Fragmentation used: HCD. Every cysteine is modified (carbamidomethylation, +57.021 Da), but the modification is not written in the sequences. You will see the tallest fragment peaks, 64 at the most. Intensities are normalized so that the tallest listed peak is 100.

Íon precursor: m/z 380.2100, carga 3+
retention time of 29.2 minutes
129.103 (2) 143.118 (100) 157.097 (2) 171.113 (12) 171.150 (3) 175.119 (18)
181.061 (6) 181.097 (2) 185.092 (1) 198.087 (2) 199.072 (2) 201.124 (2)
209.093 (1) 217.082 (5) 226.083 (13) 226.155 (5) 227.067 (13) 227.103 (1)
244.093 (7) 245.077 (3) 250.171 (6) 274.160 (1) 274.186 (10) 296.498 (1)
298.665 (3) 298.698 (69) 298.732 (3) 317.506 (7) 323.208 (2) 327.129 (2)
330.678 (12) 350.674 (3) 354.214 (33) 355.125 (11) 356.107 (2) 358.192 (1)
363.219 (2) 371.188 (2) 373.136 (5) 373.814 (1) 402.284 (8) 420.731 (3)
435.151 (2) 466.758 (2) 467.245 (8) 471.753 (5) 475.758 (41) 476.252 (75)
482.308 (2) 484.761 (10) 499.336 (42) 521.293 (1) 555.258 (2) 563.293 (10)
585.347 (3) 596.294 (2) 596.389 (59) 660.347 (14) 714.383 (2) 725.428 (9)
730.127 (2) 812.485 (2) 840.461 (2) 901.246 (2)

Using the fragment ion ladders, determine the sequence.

The uncharged mass of the precursor at m/z 380.2100 (3+) is 1137.608 Da.

The y series goes from the C-terminus, and its starting value is water plus a proton (19.018):
y1 175.119: +156.101 = R
y2 274.186: +99.067 = V
y3 402.284: +128.098 = K
y4 499.336: +97.052 = P
y5 596.389: +97.053 = P
y6 725.428: +129.039 = E
y7 840.461: +115.033 = D
From the final y ion to the whole peptide (MH+): 298.15 = an unassigned stretch

Reading, N- to C-terminus: {298.15}DEPPKVR (unresolved stretches are given as masses).

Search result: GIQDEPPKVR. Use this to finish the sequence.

GIQ weighs 298.164, for the gap of 298.15.
Calculated mass 1137.614 Da; observed 1137.608 Da.

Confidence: probable, 90%
Peak identities: 143.12 [a2], 476.25 [y8-NH3 2+], 298.70 [y5 2+], 596.39 [y5], 499.34 [y4], 475.76 [y8-H2O 2+], 354.21 [y6-H2O 2+], 175.12 [y1], 227.07 [DE-H2O internal], 171.11 [b2], 355.13 [QDE-H2O internal], 274.19 [y2], 484.76 [y8 2+], 725.43 [y6], 402.28 [y3], 244.09 [QD internal], 250.17 [y4 2+], 373.14 [QDE internal], 217.08 [DE-CO internal], 226.16 [PK internal], 420.73 [y7 2+], 245.08 [DE internal], 323.21 [PPK internal], 840.46 [y7], 363.22 [y6 2+], 482.31 [y4-NH3], 227.10 [EP internal], 209.09 [EP-H2O internal]